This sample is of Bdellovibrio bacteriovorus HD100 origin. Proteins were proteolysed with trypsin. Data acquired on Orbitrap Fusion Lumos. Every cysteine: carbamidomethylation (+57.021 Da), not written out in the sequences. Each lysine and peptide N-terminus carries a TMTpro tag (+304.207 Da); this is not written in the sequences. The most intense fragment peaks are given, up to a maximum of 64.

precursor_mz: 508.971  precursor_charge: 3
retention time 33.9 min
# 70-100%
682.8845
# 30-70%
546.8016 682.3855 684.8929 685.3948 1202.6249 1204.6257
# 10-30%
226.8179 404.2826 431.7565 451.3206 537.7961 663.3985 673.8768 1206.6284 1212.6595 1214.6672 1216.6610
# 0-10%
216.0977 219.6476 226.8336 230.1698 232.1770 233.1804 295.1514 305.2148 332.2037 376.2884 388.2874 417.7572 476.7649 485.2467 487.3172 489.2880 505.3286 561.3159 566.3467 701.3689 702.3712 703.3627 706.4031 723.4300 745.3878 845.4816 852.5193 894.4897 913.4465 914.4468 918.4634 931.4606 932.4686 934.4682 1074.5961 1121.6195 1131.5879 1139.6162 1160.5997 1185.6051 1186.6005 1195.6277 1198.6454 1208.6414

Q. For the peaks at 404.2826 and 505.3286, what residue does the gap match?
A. The observed gap, 101.0460, agrees with the residue mass of threonine (T), 101.0477.

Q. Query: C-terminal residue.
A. Lysine [K].

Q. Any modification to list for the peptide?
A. No, nothing to report.

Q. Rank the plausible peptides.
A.
1. VTNSRPDK | 0.99

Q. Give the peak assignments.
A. 305.21 [whole tag] | 332.20 [y_3++] | 376.29 [a_1+] | 404.28 [b_1+] | 431.76 [b_5++] | 451.32 [y_1+] | 487.32 [b_2-H2O+] | 505.33 [b_2+] | 537.80 [b_7++] | 561.32 [y_7++] | 566.35 [y_2+] | 663.40 [y_3+] | 706.40 [b_4+] | 845.48 [b_5-NH3+] | 1074.60 [b_7+] | 1121.62 [y_7+]

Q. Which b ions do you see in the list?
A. b1, b2, b4, b5 and b7.

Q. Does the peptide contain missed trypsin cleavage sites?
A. No missed sites.

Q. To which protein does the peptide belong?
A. Uncharacterized protein (Bd2534, Q6MK76), residues 307 to 314.